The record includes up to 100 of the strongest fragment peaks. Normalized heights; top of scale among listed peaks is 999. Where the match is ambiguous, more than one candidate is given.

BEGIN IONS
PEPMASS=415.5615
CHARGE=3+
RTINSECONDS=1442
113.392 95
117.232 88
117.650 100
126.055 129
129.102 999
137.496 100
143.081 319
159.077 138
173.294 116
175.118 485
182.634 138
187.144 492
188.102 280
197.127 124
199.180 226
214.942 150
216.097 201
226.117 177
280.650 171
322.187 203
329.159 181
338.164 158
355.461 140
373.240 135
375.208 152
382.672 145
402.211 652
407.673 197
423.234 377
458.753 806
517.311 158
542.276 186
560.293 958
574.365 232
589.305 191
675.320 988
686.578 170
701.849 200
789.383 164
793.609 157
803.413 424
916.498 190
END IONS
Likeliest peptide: NTILKDHTFR
Confidence: 0.99
Formula: C55H89N17O16; Mass error: -3.7 ppm; Intensity explained: 52%; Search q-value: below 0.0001; From protein: asparagine synthase (glutamine-hydrolyzing) (Fjoh_2252, A5FHP0); Protein positions: 82-91; Species: Flavobacterium johnsoniae; Measured neutral mass: 1243.663 Da; Residues the ladder does not order: N1-T2
What each peak is: y1 (175.118), a2 (188.102), b2 (216.097), y4++ (280.650), y2 (322.187), y5-H2O++ (329.159), y5++ (338.164), y6++ (402.211), y3 (423.234), y7++ (458.753), y4 (560.293), y5 (675.320), y6 (803.413), y7 (916.498)

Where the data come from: The sample was obtained from Flavobacterium johnsoniae UW101. Experimental condition: strain: UW101; extract: SDS-PAGE gel bands, trypsin digest. Peptides were generated by digestion with trypsin. Data acquired on Orbitrap Fusion Lumos.